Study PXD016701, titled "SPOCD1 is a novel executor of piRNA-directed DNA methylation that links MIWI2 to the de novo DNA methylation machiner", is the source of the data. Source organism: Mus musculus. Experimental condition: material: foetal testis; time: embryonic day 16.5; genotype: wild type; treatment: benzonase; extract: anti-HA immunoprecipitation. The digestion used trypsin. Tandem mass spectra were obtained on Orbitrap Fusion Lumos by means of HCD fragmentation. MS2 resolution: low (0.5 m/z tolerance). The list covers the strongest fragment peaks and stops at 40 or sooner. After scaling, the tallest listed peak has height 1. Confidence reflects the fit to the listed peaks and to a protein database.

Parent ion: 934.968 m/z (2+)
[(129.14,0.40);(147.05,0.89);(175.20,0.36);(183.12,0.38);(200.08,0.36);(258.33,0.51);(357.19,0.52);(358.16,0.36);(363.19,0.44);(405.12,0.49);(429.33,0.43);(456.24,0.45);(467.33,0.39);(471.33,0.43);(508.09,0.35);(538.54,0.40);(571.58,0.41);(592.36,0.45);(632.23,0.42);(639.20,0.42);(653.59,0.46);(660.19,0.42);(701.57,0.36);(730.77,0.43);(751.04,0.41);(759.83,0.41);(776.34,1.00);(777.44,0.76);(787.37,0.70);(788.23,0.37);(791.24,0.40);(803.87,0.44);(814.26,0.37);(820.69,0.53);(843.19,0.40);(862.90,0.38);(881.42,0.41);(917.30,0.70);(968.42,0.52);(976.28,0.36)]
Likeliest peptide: C(+57.02)PFLAAQLSQTGSSVFR, 99%
PTMs: carbamidomethylation on C1
Chemical formula: C82H129N23O25S
Monoisotopic mass: 1867.9251 Da
Cleavages seen: 5 of 16
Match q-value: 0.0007
Order not shown by the fragments: C1-F3, L4-A6, Q7-L8, Q10-F16
Fragment assignments:
[(129.14,0.40) none;(147.05,0.89) none;(175.20,0.36) y(1);(183.12,0.38) none;(200.08,0.36) none;(258.33,0.51) none;(357.19,0.52) none;(358.16,0.36) none;(363.19,0.44) none;(405.12,0.49) b(3);(429.33,0.43) none;(456.24,0.45) none;(467.33,0.39) none;(471.33,0.43) none;(508.09,0.35) none;(538.54,0.40) none;(571.58,0.41) none;(592.36,0.45) none;(632.23,0.42) none;(639.20,0.42) none;(653.59,0.46) none;(660.19,0.42) b(6);(701.57,0.36) none;(730.77,0.43) none;(751.04,0.41) none;(759.83,0.41) none;(776.34,1.00) none;(777.44,0.76) none;(787.37,0.70) none;(788.23,0.37) none;(791.24,0.40) none;(803.87,0.44) none;(814.26,0.37) none;(820.69,0.53) none;(843.19,0.40) none;(862.90,0.38) none;(881.42,0.41) y(8);(917.30,0.70) none;(968.42,0.52) y(9);(976.28,0.36) none]